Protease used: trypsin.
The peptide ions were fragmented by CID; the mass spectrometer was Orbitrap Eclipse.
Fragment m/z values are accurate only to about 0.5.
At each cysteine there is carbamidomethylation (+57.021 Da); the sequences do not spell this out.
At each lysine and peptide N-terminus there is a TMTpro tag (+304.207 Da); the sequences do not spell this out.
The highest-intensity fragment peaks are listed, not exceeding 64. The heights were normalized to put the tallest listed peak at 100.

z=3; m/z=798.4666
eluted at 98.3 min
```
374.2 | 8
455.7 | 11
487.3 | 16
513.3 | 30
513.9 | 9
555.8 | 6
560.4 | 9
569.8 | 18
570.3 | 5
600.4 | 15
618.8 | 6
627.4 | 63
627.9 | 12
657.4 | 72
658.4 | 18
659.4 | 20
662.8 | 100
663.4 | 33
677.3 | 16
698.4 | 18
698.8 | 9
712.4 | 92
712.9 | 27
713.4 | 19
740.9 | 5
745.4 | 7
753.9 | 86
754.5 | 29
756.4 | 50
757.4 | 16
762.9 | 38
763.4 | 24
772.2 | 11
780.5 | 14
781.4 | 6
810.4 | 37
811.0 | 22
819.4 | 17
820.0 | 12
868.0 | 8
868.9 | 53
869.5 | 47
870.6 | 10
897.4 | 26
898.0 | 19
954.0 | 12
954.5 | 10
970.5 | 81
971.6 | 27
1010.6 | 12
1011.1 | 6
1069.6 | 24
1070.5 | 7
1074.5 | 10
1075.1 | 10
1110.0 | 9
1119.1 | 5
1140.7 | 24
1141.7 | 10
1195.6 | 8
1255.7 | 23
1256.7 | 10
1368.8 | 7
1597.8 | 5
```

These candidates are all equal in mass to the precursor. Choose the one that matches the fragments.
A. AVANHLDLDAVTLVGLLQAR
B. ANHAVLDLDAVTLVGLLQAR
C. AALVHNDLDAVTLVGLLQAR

Answer: C, AALVHNDLDAVTLVGLLQAR. Matches (b and y ions) = 27 for A, 27 for B and 30 for C.

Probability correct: 99%
Interpreted peaks: [(374.2, "y3"), (455.7, "b6++"), (487.3, "y4"), (513.3, "b7++"), (560.4, "b3"), (569.8, "b8++"), (600.4, "y5"), (627.4, "b9++"), (657.4, "y6"), (658.4, "y6 13C"), (659.4, "b4"), (662.8, "b10++"), (712.4, "b11++"), (753.9, "b12-H2O++"), (756.4, "y7"), (757.4, "y7 13C"), (762.9, "b12++"), (810.4, "b13-H2O++"), (819.4, "b13++"), (868.0, "y16++"), (868.9, "b14++"), (869.5, "y8"), (870.6, "y8 13C"), (897.4, "b15++"), (954.0, "b16++"), (970.5, "y9"), (971.6, "y9 13C"), (1010.6, "b17++"), (1069.6, "y10"), (1070.5, "y10 13C"), (1075.1, "b18++"), (1110.0, "b19++"), (1140.7, "y11"), (1141.7, "y11 13C"), (1255.7, "y12"), (1256.7, "y12 13C"), (1368.8, "y13"), (1597.8, "y15")]